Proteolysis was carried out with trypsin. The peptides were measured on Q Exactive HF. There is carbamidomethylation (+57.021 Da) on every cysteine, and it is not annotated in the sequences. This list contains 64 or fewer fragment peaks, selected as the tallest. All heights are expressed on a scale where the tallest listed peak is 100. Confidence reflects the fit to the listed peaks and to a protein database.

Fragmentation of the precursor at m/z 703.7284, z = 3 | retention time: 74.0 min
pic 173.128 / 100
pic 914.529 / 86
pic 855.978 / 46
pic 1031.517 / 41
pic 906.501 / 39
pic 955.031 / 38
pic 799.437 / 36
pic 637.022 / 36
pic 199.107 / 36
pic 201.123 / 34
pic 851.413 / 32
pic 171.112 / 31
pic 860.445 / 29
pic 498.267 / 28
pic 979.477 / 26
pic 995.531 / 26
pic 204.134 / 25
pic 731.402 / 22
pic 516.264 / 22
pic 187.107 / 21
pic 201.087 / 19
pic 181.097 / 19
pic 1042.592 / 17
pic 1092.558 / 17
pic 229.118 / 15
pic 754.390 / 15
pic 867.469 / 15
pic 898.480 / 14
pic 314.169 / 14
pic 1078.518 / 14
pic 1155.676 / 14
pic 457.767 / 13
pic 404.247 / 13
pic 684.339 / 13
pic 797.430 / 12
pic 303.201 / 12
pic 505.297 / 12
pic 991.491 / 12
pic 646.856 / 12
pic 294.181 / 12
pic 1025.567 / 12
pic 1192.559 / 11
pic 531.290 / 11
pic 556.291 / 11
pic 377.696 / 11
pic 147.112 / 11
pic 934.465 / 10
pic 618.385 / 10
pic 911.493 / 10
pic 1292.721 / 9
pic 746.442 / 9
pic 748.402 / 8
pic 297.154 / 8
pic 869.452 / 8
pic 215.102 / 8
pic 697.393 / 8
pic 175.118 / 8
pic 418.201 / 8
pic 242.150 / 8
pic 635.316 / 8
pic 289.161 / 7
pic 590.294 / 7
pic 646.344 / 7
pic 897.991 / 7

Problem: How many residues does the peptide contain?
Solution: 20 residues.

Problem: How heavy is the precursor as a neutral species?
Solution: First m/z − 1.00728, then × 3: 2108.163 Da.

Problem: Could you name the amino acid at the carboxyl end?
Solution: That is lysine (K).

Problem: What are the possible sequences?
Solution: {"SIPTLGFTHLQPAQLTTVGK": "99%"}

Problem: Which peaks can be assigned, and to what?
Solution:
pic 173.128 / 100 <a2+>
pic 914.529 / 86 <y9+>
pic 855.978 / 46 <y16++>
pic 1031.517 / 41 <?>
pic 906.501 / 39 <y17++>
pic 955.031 / 38 <y18++>
pic 799.437 / 36 <y15++>
pic 637.022 / 36 <y18+++>
pic 199.107 / 36 <int. PT>
pic 201.123 / 34 <b2+>
pic 851.413 / 32 <?>
pic 171.112 / 31 <int. LG>
pic 860.445 / 29 <?>
pic 498.267 / 28 <?>
pic 979.477 / 26 <?>
pic 995.531 / 26 <?>
pic 204.134 / 25 <y2+>
pic 731.402 / 22 <?>
pic 516.264 / 22 <?>
pic 187.107 / 21 <y2-NH3+>
pic 201.087 / 19 <?>
pic 181.097 / 19 <int. PT-H2O>
pic 1042.592 / 17 <y10+>
pic 1092.558 / 17 <?>
pic 229.118 / 15 <?>
pic 754.390 / 15 <?>
pic 867.469 / 15 <?>
pic 898.480 / 14 <?>
pic 314.169 / 14 <?>
pic 1078.518 / 14 <?>
pic 1155.676 / 14 <y11+>
pic 457.767 / 13 <y9++>
pic 404.247 / 13 <y4+>
pic 684.339 / 13 <?>
pic 797.430 / 12 <?>
pic 303.201 / 12 <y3+>
pic 505.297 / 12 <y5+>
pic 991.491 / 12 <?>
pic 646.856 / 12 <b12++>
pic 294.181 / 12 <?>
pic 1025.567 / 12 <y10-NH3+>
pic 1192.559 / 11 <?>
pic 531.290 / 11 <?>
pic 556.291 / 11 <?>
pic 377.696 / 11 <?>
pic 147.112 / 11 <y1+>
pic 934.465 / 10 <?>
pic 618.385 / 10 <y6+>
pic 911.493 / 10 <?>
pic 1292.721 / 9 <?>
pic 746.442 / 9 <y7+>
pic 748.402 / 8 <?>
pic 297.154 / 8 <int. QPA>
pic 869.452 / 8 <?>
pic 215.102 / 8 <?>
pic 697.393 / 8 <y13++>
pic 175.118 / 8 <?>
pic 418.201 / 8 <?>
pic 242.150 / 8 <int. LQ>
pic 635.316 / 8 <?>
pic 289.161 / 7 <?>
pic 590.294 / 7 <?>
pic 646.344 / 7 <?>
pic 897.991 / 7 <y17-NH3++>